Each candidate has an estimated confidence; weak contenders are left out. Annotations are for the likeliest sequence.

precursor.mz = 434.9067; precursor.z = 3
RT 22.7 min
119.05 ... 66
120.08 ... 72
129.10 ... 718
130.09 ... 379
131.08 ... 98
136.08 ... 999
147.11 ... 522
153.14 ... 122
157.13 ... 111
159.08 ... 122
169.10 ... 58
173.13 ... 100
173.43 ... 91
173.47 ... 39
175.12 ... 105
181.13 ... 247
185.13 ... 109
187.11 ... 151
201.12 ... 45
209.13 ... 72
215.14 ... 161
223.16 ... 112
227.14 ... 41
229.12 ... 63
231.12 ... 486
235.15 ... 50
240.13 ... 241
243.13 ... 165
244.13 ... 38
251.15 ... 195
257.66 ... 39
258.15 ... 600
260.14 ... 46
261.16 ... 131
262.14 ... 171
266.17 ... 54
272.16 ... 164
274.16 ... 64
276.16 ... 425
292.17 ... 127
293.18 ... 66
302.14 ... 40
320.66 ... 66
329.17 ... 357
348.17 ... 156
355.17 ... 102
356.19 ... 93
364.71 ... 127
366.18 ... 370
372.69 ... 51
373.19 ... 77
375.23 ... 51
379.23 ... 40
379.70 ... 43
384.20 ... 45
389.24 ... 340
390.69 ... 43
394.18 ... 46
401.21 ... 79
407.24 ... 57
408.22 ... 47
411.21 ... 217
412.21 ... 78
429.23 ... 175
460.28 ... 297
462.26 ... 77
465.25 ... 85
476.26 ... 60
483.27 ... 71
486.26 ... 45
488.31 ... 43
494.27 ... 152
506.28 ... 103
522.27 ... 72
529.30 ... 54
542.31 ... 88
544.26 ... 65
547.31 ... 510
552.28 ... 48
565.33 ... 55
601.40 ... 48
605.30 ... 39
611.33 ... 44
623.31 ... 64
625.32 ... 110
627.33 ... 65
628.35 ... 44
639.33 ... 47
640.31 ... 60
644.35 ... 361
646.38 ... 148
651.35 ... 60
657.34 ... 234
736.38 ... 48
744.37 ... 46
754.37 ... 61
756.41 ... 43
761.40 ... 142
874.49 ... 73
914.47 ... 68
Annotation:
- 147.11: y1+ +K
- 276.16: y2+ +E
- 389.24: y3+ +L
- 460.28: y4+ +A
- 547.31: y5+ +S
- 274.16: y5++
- 646.38: y6+ +V
- 761.40: y7+ +D
- 874.49: y8+ +L
- 506.28: y9++ +H
- 292.17: b2+ +YK
- 429.23: b3+ +H
- 542.31: b4+ +L
- 657.34: b5+ +D
- 329.17: b5++
- 756.41: b6+ +V
- 914.47: b8+ +SA
- 129.10: y1-H2O+
- 130.09: y1-NH3+
- 258.15: y2-H2O+
- 529.30: y5-H2O+
- 744.37: y7-NH3+
- 372.69: y7-NH3++
- 411.21: b3-H2O+
- 639.33: b5-H2O+
- 640.31: b5-NH3+
- 320.66: b5-NH3++
- 131.08: internal-SA-CO
- 157.13: internal-AL-CO
- 159.08: internal-SA
- 169.10: internal-VS-H2O
- 185.13: internal-AL
- 187.11: internal-VS
- 201.12: internal-LD-CO
- 215.14: internal-LE-CO
- 223.16: internal-HL-CO
- 229.12: internal-LD
- 243.13: internal-LE
- 251.15: internal-HL
- 272.16: internal-SAL
- 302.14: internal-DVS
- 366.18: internal-HLD
- 465.25: internal-HLDV
- 494.27: internal-KHLD
- 136.08: imm. Y
Candidate: YKHLDVSALEK
Match probability: 0.99
PTMs: none; Formula: C59H95N15O18; Monoisotopic mass: 1301.6980 Da; Backbone bonds with an ion: 9 of 10; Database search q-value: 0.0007; Neutral mass: 1301.698 Da

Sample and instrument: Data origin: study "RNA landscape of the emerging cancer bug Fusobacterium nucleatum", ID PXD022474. The analysed material came from Fusobacterium nucleatum subsp. nucleatum ATCC 23726. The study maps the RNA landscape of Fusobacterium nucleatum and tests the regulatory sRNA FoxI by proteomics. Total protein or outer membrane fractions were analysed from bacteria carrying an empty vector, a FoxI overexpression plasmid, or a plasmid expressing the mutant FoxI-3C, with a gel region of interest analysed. Cleavage enzyme: trypsin. Instrument: Orbitrap Fusion (fragmentation by HCD).